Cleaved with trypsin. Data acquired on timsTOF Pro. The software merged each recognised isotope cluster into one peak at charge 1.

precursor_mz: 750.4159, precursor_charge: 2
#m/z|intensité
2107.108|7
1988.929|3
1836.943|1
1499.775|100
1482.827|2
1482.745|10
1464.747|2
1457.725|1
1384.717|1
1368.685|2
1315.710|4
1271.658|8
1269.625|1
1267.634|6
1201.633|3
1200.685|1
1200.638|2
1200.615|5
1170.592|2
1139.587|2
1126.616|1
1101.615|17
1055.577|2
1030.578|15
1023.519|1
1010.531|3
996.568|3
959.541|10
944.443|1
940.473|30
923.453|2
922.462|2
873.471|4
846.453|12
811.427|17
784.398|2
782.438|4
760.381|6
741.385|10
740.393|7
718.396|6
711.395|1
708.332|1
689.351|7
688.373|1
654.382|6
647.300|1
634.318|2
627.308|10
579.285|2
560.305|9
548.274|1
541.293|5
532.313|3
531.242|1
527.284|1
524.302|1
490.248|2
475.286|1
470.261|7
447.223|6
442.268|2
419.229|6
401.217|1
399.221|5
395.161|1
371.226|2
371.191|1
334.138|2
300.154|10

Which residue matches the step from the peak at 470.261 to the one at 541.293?
A residue mass of 71.037, that of alanine (A), matches the observed gap of 71.032.

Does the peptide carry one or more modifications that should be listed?
The answer is yes: hydroxyisobutyrylation on K9.

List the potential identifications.
  ALDVAALQK(hib)ELDK	85%
  none of these	15%

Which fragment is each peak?
300.154 b3; 371.226 a4; 399.221 b4; 442.268 a5; 470.261 b5; 541.293 b6; 654.382 b7; 718.396 y5; 782.438 b8; 846.453 y6; 959.541 y7; 996.568 b9; 1030.578 y8; 1101.615 y9; 1200.685 y10; 1315.710 y11

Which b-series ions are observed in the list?
b3, b4, b5, b6, b7, b8 and b9.

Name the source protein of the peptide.
Transmembrane protein 214 (Tmem214, Q8BM55), residues 117 to 129.